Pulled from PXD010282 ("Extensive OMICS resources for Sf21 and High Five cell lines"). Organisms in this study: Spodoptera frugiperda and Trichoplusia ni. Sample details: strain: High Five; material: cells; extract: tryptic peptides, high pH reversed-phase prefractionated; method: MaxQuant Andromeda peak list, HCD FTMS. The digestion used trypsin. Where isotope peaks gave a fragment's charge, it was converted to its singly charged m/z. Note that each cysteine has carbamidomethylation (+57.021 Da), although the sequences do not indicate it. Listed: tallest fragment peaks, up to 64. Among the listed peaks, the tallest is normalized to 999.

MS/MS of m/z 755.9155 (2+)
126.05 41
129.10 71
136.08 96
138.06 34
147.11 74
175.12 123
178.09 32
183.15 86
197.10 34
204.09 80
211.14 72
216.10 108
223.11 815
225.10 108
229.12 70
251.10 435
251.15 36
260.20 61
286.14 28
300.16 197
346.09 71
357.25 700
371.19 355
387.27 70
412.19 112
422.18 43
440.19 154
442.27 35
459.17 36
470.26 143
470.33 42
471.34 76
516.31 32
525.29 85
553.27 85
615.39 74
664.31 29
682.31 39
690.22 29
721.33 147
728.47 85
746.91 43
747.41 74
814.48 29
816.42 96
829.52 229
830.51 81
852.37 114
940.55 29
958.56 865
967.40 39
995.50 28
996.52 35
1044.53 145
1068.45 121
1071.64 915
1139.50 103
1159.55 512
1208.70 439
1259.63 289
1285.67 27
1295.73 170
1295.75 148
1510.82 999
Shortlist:
1) SQSHLETIVELVR (prob. 0.99)
Mods: none | Chemical formula: C65H111N19O22 | Theoretical neutral mass: 1509.8151 Da | Error: +0.9 ppm | Protein's organism: Trichoplusia ni | Neutral mass: 1509.816 Da
Peaks accounted for: 175.12 y1 | 216.10 b2 | 387.27 y3 | 412.19 a4 | 422.18 b4-H2O | 440.19 b4 | 516.31 y4 | 553.27 b5 | 615.39 y5 | 664.31 b6-H2O | 682.31 b6 | 728.47 y6 | 746.91 parent-H2O++ | 747.41 parent-NH3++ | 829.52 y7 | 940.55 y8-H2O | 958.56 y8 | 1071.64 y9 | 1208.70 y10 | 1295.73 y11 | 1510.82 parent